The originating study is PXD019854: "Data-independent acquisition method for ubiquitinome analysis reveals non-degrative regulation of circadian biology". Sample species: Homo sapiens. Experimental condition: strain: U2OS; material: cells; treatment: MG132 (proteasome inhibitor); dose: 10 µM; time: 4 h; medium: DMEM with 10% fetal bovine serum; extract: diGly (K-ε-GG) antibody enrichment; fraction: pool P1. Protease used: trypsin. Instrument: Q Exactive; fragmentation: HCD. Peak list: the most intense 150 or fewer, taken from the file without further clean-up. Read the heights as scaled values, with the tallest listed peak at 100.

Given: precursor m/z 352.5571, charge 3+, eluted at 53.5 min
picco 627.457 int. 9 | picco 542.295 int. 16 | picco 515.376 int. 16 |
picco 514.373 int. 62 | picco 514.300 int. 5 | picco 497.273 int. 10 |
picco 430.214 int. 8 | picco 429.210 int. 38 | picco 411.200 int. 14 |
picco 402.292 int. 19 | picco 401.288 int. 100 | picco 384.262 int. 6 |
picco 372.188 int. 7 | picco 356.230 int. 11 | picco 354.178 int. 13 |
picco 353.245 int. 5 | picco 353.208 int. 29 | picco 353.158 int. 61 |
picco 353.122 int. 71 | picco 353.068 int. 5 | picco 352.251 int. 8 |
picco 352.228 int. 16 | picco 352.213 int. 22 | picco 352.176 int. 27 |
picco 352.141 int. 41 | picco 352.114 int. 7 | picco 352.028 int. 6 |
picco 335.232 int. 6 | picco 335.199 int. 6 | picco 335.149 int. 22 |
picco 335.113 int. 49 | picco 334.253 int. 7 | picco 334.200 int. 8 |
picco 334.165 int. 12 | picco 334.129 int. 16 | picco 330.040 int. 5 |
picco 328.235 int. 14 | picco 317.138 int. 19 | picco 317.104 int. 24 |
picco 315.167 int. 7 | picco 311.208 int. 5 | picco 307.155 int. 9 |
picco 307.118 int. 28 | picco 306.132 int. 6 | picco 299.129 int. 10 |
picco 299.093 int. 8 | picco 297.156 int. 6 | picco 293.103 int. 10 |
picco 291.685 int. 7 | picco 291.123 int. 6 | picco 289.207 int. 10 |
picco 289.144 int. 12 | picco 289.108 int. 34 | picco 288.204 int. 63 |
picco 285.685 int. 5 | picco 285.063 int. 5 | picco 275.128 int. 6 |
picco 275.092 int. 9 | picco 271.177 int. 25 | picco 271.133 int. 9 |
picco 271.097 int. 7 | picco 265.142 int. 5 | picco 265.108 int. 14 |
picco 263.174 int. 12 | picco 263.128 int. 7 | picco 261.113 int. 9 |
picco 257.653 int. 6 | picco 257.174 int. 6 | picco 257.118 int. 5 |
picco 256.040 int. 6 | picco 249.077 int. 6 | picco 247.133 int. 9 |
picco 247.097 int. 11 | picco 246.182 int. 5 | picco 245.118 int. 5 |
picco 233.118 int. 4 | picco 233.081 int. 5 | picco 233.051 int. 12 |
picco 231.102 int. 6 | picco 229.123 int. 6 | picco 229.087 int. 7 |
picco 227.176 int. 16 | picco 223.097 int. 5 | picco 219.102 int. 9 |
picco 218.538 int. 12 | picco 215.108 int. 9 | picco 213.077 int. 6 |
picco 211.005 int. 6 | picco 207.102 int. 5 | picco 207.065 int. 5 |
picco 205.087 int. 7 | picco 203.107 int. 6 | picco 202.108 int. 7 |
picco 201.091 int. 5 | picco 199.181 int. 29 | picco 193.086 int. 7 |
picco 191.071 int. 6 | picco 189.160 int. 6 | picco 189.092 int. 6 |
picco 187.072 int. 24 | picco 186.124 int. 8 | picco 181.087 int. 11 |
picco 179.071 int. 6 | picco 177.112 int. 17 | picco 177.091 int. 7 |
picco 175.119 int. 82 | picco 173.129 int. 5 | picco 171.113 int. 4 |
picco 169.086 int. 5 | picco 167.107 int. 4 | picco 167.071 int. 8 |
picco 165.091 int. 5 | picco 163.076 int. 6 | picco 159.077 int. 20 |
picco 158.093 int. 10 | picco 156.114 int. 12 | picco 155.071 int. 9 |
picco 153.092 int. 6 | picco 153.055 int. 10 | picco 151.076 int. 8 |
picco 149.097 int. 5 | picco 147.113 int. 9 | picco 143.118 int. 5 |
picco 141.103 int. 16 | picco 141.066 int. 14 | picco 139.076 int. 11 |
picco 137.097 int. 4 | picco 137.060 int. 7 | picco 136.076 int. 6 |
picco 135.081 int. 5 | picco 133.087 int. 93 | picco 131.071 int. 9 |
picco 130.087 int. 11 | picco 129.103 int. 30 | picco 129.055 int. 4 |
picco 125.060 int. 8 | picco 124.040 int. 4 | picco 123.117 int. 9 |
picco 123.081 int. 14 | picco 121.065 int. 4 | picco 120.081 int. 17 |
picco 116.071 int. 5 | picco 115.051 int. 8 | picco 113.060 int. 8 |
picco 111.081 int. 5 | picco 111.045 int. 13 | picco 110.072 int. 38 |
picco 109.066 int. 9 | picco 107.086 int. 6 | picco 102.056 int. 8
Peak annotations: 175.119 -> y1, 288.204 -> y2, 401.288 -> y3, 514.373 -> y4, 627.457 -> y5, 187.072 -> b2, 429.210 -> b3, 215.108 -> b3²⁺, 542.295 -> b4, 158.093 -> y1-NH3, 271.177 -> y2-NH3, 384.262 -> y3-NH3, 411.200 -> b3-H2O, 159.077 -> a2, 514.300 -> a4, 102.056 -> immonium E, 289.207 -> y2 isotope, 402.292 -> y3 isotope, 430.214 -> b3 isotope, 515.376 -> y4 isotope
Leading candidate: GEK[+114.0429]ILILR
ID confidence: 0.99
Modified residues: a diglycine remnant of ubiquitin on K3
Calculated mass: 1054.6499 Da
Precursor mass error: -0.4 ppm
From protein: Protein arginine N-methyltransferase 2 (PRMT2, P55345)
Position in protein: 54-61
Species: Homo sapiens
Measured neutral mass: 1054.649 Da